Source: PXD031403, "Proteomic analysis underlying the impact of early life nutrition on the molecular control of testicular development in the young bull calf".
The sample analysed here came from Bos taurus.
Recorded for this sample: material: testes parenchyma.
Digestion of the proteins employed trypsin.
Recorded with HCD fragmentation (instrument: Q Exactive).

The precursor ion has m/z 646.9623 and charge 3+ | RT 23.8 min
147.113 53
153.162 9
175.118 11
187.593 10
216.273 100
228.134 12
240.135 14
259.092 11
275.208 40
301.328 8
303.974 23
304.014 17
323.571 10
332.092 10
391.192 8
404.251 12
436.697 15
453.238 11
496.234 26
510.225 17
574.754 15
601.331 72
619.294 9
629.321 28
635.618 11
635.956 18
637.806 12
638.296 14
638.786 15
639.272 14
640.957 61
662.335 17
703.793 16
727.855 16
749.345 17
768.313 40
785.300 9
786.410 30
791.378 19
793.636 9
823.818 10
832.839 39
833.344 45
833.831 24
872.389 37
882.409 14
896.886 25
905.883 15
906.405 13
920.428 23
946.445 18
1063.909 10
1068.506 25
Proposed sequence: [Gln->pyro-Glu]-QDEEQRLHEEEEEKK, secure
Modifications: cyclisation to pyroglutamate on the N-terminus
Formula: C79H123N23O34
Error: +2.5 ppm
Bonds covered: 8 of 14
Measured neutral mass: 1937.865 Da
Order taken from the database: Q1-E4, Q5-H8
Assigned peaks: prec-H2O³⁺ (640.957), y1 (147.113), b13²⁺ isotope (833.344), b12²⁺ (768.313), y2 (275.208), b13²⁺ (832.839), b14²⁺ (896.886), y7 (920.428), y6 (791.378), y5 (662.335), b8²⁺ (510.225), y11²⁺ (727.855), b11²⁺ (703.793), b9²⁺ (574.754), b10²⁺ (639.272), y3 (404.251)